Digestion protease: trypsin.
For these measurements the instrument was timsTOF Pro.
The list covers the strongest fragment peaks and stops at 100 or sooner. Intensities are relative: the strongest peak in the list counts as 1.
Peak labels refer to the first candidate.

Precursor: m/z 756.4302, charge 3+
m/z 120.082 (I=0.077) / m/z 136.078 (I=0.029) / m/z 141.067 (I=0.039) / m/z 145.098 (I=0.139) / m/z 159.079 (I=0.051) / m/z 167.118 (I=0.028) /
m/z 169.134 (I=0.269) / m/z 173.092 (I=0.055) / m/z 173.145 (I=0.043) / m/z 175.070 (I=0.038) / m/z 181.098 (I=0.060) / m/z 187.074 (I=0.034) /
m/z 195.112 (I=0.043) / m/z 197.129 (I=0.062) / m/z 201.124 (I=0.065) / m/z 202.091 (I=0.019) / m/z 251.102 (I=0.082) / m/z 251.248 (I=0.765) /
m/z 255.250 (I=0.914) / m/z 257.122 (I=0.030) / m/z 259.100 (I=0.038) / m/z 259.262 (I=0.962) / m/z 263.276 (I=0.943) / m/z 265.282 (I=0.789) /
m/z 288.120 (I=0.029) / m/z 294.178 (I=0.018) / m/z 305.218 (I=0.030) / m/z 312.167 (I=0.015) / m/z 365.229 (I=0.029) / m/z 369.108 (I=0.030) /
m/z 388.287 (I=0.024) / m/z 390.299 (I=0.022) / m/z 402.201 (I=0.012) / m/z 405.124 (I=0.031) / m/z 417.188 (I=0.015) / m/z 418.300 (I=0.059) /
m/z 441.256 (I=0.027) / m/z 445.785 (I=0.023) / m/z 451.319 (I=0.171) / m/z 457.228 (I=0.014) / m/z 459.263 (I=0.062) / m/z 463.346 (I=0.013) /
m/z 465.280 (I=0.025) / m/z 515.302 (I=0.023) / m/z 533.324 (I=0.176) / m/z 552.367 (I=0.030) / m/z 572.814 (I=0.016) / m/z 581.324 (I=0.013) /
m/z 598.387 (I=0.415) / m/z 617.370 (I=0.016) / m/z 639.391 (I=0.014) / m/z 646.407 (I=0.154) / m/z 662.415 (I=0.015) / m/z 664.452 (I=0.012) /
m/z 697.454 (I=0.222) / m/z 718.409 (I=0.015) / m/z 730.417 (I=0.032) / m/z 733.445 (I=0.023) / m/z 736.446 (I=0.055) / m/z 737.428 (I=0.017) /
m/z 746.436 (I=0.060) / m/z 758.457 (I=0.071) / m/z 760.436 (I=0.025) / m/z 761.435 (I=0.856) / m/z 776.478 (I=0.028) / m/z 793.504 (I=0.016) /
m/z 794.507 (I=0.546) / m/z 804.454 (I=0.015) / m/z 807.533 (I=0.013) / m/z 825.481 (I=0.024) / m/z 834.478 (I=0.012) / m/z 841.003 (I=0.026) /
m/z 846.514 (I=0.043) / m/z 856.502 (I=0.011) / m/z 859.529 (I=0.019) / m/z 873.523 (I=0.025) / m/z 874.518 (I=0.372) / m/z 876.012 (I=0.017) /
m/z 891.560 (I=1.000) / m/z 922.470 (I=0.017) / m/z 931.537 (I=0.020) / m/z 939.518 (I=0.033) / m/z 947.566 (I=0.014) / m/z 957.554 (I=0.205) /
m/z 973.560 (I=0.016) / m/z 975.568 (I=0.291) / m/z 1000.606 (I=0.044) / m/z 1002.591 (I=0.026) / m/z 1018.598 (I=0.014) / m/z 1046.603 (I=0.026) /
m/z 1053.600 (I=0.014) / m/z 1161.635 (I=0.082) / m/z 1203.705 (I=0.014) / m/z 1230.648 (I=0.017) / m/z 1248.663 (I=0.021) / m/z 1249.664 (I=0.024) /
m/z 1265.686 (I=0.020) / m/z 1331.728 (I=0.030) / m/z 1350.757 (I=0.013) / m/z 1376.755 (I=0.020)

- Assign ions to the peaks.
  451.319 = y1, 598.387 = y2, 697.454 = y3, 794.507 = y4, 891.560 = y5, 418.300 = b1, 533.324 = b2, 646.407 = b3, 761.435 = b4, 874.518 = b5, 975.568 = b6, 1046.603 = b7, 1161.635 = b8, 1248.663 = b9, 1002.591 = y6-NH3, 856.502 = b5-H2O, 957.554 = b6-H2O, 1230.648 = b9-H2O, 390.299 = a1, 733.445 = a4, 947.566 = a6, 145.098 = int TA-CO, 167.118 = int PP-CO, 169.134 = int PV-CO, 173.092 = int TA, 195.112 = int PP, 197.129 = int PV, 288.120 = int TAD, 294.178 = int PPV, 457.228 = int DLDL, 120.082 = imm F, 1249.664 = b9 isotope

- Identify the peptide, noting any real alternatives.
  [+304.2071]-LDLDLTADSQPPVFK[+304.2071]
Match confidence: 0.99
Competing matches: none

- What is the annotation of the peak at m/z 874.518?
  The ion b5 accounts for m/z 874.518: the first 5 residues (LDLDL), charge 1+.

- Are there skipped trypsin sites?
  None.